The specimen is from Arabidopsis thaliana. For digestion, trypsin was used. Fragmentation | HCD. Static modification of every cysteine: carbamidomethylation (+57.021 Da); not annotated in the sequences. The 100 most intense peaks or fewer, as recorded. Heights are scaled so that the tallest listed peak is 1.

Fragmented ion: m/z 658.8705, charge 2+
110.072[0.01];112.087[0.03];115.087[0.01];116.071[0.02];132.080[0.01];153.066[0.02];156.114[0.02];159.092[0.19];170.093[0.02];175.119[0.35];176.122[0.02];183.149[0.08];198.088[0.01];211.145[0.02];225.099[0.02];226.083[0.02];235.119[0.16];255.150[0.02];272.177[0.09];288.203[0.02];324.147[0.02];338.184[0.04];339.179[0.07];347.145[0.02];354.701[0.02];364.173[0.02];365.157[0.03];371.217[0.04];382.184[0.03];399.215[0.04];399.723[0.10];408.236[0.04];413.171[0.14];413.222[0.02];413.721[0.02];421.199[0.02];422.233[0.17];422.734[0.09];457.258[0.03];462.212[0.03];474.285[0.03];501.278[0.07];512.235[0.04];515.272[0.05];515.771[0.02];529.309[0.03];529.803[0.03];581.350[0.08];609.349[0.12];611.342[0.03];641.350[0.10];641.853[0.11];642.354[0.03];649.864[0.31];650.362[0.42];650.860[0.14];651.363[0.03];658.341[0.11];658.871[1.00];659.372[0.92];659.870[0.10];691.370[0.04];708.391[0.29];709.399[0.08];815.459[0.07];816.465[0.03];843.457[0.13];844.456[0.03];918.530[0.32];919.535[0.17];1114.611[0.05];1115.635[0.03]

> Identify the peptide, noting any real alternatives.
QNRPIPHWIR
Estimated confidence: 99%

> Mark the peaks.
110.072: imm. H
112.087: imm. R-NH3
159.092: imm. W
175.119: y_1
176.122: y_1 isotope
183.149: internal PI-CO
211.145: internal PI
225.099: b_2-H2O
226.083: b_2-NH3
235.119: internal PH
288.203: y_2
324.147: internal HW
354.701: y_5++
371.217: a_3
382.184: b_3-NH3
399.215: b_3
413.222: b_7-H2O++
413.721: b_7-H2O++ isotope
421.199: internal PHW
422.233: b_7++
422.734: b_7++ isotope
457.258: y_3-NH3
474.285: y_3
515.272: b_8++
515.771: b_8++ isotope
529.309: y_8-NH3++
581.350: a_5
609.349: b_5
611.342: y_4
649.864: precursor-H2O++
650.362: precursor-NH3++
650.860: precursor-NH3++ isotope
651.363: precursor-NH3++ 2nd isotope
658.871: precursor++
659.372: precursor++ isotope
659.870: precursor++ 2nd isotope
691.370: y_5-NH3
708.391: y_5
709.399: y_5 isotope
815.459: a_7
816.465: a_7 isotope
843.457: b_7
844.456: b_7 isotope
918.530: y_7
919.535: y_7 isotope

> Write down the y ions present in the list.
y1, y2, y3, y4, y5 and y7.